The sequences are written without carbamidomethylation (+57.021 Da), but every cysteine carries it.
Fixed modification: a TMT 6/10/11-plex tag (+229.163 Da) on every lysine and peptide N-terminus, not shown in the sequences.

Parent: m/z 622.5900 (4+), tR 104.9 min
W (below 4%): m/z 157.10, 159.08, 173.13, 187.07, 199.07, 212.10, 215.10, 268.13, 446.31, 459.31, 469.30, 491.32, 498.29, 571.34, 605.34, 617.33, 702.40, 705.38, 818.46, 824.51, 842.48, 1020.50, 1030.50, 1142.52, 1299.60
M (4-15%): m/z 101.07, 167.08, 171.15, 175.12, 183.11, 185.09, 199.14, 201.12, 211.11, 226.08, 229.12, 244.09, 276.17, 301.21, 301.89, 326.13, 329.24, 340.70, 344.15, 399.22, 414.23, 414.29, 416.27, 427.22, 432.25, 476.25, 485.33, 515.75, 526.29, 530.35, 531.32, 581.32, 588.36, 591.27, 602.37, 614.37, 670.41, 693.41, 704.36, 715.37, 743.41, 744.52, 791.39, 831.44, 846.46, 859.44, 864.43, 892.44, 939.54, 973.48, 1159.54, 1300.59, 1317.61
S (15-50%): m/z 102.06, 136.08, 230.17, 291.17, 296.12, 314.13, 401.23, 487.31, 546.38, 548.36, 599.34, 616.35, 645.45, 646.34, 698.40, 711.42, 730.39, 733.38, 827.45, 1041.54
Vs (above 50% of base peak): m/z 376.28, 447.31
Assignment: VSAENENGEGTPSEIVVVAK
Confidence: secure, 99%
Modified residues: only the fixed ones; Error: +1.6 ppm; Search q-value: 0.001; Protein: Titin (Ttn, A2ASS6); Residues: 21744-21763; Taxon: Mus musculus; Measured neutral mass: 2486.331 Da
Marked peaks: 376.28 [y1] | 447.31 [y2] | 546.38 [y3] | 645.45 [y4] | 744.52 [y5] | 329.24 [b1] | 416.27 [b2] | 487.31 [b3] | 616.35 [b4] | 730.39 [b5] | 859.44 [b6] | 973.48 [b7] | 1030.50 [b8] | 1159.54 [b9] | 1317.61 [b11] | 469.30 [b3-H2O] | 1142.52 [b9-NH3] | 1299.60 [b11-H2O] | 1300.59 [b11-NH3] | 459.31 [a3] | 588.36 [a4] | 702.40 [a5] | 831.44 [a6] | 226.08 [internal GEG-H2O] | 244.09 [internal GEG] | 296.12 [internal PSE-H2O] | 314.13 [internal PSE] | 427.22 [internal PSEI] | 526.29 [internal PSEIV] | 102.06 [immonium E] | 230.17 [intact tag]
Probable second peptide in the scan: GNPTVEVDLYTAK (3+), giving 401.23 [b2] | 498.29 [b3] | 548.36 [y3] | 599.34 [b4] | 698.40 [b5] | 711.42 [y4] | 824.51 [y5] | 827.45 [b6] | 939.54 [y6] | 1041.54 [b8]

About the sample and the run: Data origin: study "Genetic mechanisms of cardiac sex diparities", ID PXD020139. The sample derives from Mus musculus. The sample: material: heart; mixed conditions: sexes and strains or genotypes in one TMT set; fraction: 3. The digestion used trypsin. For these measurements the instrument was Q Exactive HF and fragmentation was done by HCD.